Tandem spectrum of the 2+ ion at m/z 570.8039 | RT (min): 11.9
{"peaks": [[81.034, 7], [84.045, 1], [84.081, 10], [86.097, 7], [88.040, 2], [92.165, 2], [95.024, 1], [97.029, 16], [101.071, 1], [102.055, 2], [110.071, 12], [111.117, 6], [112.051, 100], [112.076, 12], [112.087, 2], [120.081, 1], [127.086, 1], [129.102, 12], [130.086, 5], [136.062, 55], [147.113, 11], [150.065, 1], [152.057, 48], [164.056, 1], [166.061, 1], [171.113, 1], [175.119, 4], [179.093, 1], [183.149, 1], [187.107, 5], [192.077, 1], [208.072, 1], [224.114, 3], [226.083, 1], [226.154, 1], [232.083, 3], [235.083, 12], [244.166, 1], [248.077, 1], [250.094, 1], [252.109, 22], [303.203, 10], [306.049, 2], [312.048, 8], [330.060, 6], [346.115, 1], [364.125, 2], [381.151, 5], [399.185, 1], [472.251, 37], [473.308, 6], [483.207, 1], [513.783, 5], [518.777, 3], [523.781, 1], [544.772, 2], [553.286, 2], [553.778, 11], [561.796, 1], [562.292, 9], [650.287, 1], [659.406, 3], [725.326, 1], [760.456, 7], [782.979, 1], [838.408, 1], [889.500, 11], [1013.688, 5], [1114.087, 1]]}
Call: NHETSVGLK[Formyl]K
Confidence in the match: 90%
Molecular formula: C48H81N15O17; Bond coverage: 8 of 9; Protein match: Large ribosomal subunit protein bL25 (rplY, B8GZU9); Taxon: Caulobacter vibrioides; Measured neutral mass: 1139.593 Da
Matched peaks:
mz,ion
147.113,y1
303.203,y2
473.308,y4
659.406,y6
760.456,y7
889.500,y8
513.783,y9^2+
252.109,b2
381.151,b3
725.326,b7
838.408,b8
129.102,y1-H2O
130.086,y1-NH3
235.083,b2-NH3
364.125,b3-NH3
650.287,b6-H2O
224.114,a2
561.796,precursor-H2O^2+
562.292,precursor-NH3^2+
84.045,imm. E-H2O
84.081,imm. K-NH3
86.097,imm. L/I
102.055,imm. E
110.071,imm. H

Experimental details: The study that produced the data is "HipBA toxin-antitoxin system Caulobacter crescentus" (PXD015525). Species sampled: Caulobacter vibrioides NA1000. Sample conditions: strain: NA1000; material: cells; genotype: wild type; time: exponential phase; medium: PYE; extract: SCX fraction, IMAC phosphopeptide enrichment. Proteins were digested with trypsin. Instrument: Q Exactive, HCD.